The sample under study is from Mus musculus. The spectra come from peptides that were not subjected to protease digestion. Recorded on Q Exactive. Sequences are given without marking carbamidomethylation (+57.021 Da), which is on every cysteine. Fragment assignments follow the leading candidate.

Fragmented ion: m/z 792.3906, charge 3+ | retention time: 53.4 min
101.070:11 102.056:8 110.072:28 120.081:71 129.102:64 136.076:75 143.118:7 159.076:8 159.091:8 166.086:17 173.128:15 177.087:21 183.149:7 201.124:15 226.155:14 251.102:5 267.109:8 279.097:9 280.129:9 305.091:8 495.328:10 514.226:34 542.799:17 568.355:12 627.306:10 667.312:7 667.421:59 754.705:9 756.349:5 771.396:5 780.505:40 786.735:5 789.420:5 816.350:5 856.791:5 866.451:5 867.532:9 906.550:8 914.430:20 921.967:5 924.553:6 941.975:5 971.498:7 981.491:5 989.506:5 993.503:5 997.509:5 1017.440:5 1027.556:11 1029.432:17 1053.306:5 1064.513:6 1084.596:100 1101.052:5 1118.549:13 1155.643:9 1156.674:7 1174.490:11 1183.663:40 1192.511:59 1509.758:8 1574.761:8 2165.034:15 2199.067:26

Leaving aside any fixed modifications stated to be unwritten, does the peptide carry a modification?
Nope.

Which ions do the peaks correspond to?
177.087 y2, 514.226 y5, 627.306 y6, 756.349 y7, 914.430 y9, 1029.432 y10, 1192.511 y11, 867.532 b9, 1027.556 b10, 1084.596 b11, 542.799 b11++, 1183.663 b12, 1064.513 b20++, 2199.067 b21, 159.076 y2-H2O, 1174.490 y11-H2O, 173.128 internal LS-CO, 201.124 internal LS, 251.102 internal YD-CO, 267.109 internal HE, 279.097 internal YD, 305.091 internal SGC, 102.056 immonium E, 110.072 immonium H, 136.076 immonium Y

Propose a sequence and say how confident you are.
  ARVALVLSGCGVYDGTEIHEASA (prob. 98%)

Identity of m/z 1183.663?
m/z 1183.663 is labelled b12, which refers to the first 12 residues (ARVALVLSGCGV), charge 1+.

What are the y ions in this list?
y2, y5, y6, y7, y9, y10 and y11.

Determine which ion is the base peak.
Assignment for m/z 1084.596: b11, i.e. the first 11 residues (ARVALVLSGCG), charge 1+.